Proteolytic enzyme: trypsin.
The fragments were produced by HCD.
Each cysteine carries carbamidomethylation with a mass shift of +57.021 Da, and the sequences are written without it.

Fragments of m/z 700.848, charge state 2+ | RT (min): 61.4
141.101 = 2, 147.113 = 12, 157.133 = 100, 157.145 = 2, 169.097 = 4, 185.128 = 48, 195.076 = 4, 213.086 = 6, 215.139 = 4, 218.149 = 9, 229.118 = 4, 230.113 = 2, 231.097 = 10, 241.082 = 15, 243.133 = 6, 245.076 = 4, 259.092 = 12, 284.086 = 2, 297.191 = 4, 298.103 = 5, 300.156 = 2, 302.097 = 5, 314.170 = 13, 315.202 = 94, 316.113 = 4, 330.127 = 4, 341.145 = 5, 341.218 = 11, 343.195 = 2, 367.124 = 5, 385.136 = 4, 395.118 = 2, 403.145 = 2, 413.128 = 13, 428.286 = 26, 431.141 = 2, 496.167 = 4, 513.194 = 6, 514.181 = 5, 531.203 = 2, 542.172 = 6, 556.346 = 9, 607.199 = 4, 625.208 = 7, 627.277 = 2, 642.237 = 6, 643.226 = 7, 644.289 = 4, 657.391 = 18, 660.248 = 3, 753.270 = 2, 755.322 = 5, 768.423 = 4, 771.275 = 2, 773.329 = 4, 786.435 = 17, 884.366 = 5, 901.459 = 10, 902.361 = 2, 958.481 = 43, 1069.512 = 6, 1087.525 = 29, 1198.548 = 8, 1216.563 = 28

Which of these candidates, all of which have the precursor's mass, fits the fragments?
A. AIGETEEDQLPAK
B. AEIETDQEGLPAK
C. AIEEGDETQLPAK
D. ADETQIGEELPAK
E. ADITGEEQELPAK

Candidate C. b and y ions matched: 7 for A, 7 for B, 13 for C, 5 for D and 6 for E.

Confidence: very high, 99%
Assignments:
141.101: internal PA-28
147.113: y1
157.133: a2
169.097: internal PA
185.128: b2
213.086: internal ET-18
215.139: internal IE-28
218.149: y2
230.113: internal TQ
231.097: internal ET
241.082: internal EE-18
243.133: internal IE
245.076: internal DE
259.092: internal EE
284.086: internal EGD-18
297.191: y3-18
298.103: internal EEG-18
302.097: internal EGD
314.170: b3
315.202: y3
316.113: internal EEG
343.195: internal TQL
403.145: internal GDET
428.286: y4
431.141: internal EEGD
556.346: y5
657.391: y6
768.423: y7-18
786.435: y7
901.459: y8
958.481: y9
1069.512: y10-18
1087.525: y10
1198.548: y11-18
1216.563: y11